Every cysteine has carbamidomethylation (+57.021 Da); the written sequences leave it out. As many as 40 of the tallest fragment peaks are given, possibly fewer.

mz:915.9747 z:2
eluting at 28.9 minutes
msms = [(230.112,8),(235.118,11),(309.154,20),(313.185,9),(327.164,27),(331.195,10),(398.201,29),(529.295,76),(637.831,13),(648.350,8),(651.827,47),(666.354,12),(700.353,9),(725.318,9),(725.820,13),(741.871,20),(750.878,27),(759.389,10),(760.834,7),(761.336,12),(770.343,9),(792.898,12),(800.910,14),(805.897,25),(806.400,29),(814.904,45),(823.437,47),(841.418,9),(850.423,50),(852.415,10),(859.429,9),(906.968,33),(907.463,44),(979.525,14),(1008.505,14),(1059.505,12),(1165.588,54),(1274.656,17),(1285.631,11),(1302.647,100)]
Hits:
#1 RPVINAGDGVGEHPTQAL - 0.90
Modifications: none
Chemical formula: C78H127N25O26
Calculated mass: 1829.9384 Da
Error: -1.9 ppm
Explained intensity: 86%
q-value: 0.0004
From protein: Multifunctional protein CAD (CAD, P27708)
Taxon: Homo sapiens
Cleavage: one end was not made by the enzyme
Explained peaks: y3 331.20, y5 529.30, y6 666.35, y8 852.42, y10 1008.51, b8 823.44, b10 979.53, b12 1165.59, b13 1302.65, b13^2 651.83, b14^2 700.35, b15^2 750.88, b16^2 814.90, b17^2 850.42, y3-H2O 313.19, b13-NH3 1285.63, b15-H2O^2 741.87, b16-H2O^2 805.90, b17-H2O^2 841.42, a13 1274.66, precursor-H2O^2 906.97, precursor-NH3^2 907.46, internal TQ 230.11, internal HP 235.12, internal PTQ-H2O 309.15, internal PTQ 327.16, internal PTQA 398.20, b16-H2O^2 M+1 806.40

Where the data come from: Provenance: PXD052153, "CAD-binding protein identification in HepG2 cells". Origin (species): Homo sapiens. Conditions of this sample: strain: HepG2; material: cell lysate; genotype: stable expression of FLAG-tagged CAD; treatment: pull-down with bait FLAG-CAD; extract: anti-FLAG M2 affinity purification, on-bead tryptic digest. Proteins were cut into peptides with trypsin. How were the spectra acquired? On Q Exactive, using HCD.